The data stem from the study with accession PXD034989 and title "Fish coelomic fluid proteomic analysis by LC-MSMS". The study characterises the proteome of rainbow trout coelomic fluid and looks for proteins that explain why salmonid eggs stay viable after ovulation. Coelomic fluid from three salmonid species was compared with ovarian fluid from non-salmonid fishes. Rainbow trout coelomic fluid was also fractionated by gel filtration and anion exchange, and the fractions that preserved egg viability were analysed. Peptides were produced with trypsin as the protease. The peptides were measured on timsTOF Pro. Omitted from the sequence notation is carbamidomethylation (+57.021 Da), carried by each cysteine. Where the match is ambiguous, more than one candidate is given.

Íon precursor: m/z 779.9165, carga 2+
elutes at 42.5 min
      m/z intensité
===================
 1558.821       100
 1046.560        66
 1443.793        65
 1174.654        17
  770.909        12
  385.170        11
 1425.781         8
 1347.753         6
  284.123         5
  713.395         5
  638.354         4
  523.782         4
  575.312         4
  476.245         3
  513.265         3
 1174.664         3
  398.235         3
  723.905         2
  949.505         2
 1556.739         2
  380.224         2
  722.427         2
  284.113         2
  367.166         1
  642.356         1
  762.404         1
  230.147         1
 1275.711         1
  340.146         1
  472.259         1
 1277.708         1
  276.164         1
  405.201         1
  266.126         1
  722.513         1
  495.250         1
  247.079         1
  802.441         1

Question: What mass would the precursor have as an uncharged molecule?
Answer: It comes to 1557.818 Da, via (m/z − 1.00728) × 2.

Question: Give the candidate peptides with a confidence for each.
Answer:
1) DPATKPFQVVAETR, 99%

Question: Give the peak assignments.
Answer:
230.147  TK internal
276.164  y(2)
284.123  b(3)
385.170  b(4)
476.245  y(4)
495.250  b(5)-H2O
513.265  b(5)
523.782  y(9)++
575.312  y(5)
638.354  y(11)++
642.356  PATKPF internal
713.395  y(13)-H2O++
770.909  precursor-H2O++
802.441  y(7)
949.505  y(8)
1046.560  y(9)
1174.654  y(10)
1275.711  y(11)
1425.781  y(13)-H2O
1443.793  y(13)
1558.821  precursor